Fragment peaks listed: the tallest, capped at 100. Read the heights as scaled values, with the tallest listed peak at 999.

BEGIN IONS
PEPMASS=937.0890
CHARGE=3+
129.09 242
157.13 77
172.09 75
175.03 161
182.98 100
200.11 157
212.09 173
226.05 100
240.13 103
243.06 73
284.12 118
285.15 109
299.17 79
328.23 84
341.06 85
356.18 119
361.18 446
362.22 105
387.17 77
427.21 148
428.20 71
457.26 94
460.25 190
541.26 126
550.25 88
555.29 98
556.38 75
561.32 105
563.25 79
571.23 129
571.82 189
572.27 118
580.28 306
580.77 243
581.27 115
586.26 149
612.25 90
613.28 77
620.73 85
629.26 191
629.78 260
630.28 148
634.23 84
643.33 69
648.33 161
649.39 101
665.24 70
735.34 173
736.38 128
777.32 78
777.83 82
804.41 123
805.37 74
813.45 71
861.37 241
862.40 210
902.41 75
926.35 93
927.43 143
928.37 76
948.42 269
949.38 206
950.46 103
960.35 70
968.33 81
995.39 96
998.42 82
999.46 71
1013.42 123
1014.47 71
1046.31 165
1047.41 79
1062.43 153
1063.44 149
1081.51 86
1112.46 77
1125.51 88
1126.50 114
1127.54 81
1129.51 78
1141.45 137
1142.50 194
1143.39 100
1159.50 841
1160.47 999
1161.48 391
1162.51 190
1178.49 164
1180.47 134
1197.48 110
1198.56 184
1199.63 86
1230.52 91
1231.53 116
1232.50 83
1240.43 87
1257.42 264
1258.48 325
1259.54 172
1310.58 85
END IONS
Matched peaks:
y1	175.03
y3	361.18
y4	460.25
y5	561.32
y6	648.33
y7	735.34
y8	902.41
y10	1046.31
y11	1160.47
y12	1257.42
y12++	629.26
y13++	665.24
y23++	1112.46
b2	200.11
b3	328.23
b4	457.26
b5	586.26
b6	643.33
b10	1013.42
b11	1126.50
b12	1197.48
b22++	1081.51
y1-H2O	157.13
y8-H3PO4	804.41
y9-H3PO4	861.37
y10-H3PO4	948.42
y11-H3PO4	1062.43
y12-H3PO4	1159.50
y12-NH3	1240.43
y12-H3PO4++	580.28
y13-H3PO4	1230.52
b10-H2O	995.39
a2	172.09
b9 or b19++	926.35
b13 or y13-H2O	1310.58
y3 isotope	362.22
y8-H3PO4 isotope	805.37
y10-H3PO4 isotope	949.38
b10 isotope	1014.47
y10 isotope	1047.41
b11 isotope	1127.54
y11 isotope	1161.48
Assignment: AQKEEGPADSLALGNAPNSGS(+79.97)SSTVGER
Match probability: 90%
Modified residues: phosphorylation on S21
Precursor error: -4.0 ppm
Matched intensity: 52%
Backbone bonds with an ion: 19 of 27
Protein: Protein LNK2 (LNK2, F4JCX9)
Protein positions: 624-651
Species: Arabidopsis thaliana
Residues whose order the peaks leave open: A1-Q2, P7-S10, L13-N15, S19-G20, G26-E27

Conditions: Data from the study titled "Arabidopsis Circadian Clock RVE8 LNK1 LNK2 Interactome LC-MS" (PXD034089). The sample was taken from Arabidopsis thaliana. 5 g seedling tissue; anti-FLAG IP then His/NTA purification (HFC baits) or GFP-TRAP (COR27/28); on-bead trypsin digestion, C18 cleanup; 2 h gradient on 75 µm x 50 cm PepMap C18, Orbitrap Fusion Lumos DDA with HCD/ion trap MS2. The sample: material: seedlings; medium: half-strength Murashige and Skoog agar with 1% sucrose; setting: 12 h light:12 h dark, 22 °C. Data were collected on Orbitrap Fusion Lumos. Fragment m/z values are accurate only to about 0.5.